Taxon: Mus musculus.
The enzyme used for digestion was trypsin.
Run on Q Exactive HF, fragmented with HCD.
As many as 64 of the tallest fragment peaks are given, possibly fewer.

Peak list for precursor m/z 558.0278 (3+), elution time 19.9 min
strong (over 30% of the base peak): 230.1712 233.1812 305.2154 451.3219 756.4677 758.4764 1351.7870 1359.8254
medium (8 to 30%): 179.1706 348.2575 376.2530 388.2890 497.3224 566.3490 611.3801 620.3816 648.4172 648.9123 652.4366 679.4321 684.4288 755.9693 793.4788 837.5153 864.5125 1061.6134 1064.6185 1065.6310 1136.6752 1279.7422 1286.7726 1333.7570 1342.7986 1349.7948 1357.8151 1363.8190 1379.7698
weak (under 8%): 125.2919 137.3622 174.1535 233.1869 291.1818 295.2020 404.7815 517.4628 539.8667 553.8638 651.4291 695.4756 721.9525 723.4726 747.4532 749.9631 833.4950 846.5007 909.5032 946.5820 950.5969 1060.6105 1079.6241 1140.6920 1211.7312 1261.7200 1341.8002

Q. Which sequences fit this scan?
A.
1. (+304.21)-AK(+304.21)ANLDK(+304.21) - very high

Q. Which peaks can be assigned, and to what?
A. whole tag 305.2154; a1 348.2575; b1 376.2530; b2^2+ 404.7815; y1 451.3219; b4^2+ 497.3224; b5^2+ 553.8638; y2 566.3490; b6^2+ 611.3801; y6^2+ 648.9123; y3 679.4321; y4 793.4788; y5-18 846.5007; y5 864.5125

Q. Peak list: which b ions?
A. b1, b2, b4, b5 and b6.

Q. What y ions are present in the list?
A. y1, y2, y3, y4, y5 and y6.

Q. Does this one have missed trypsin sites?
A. Yes, 1: after K2.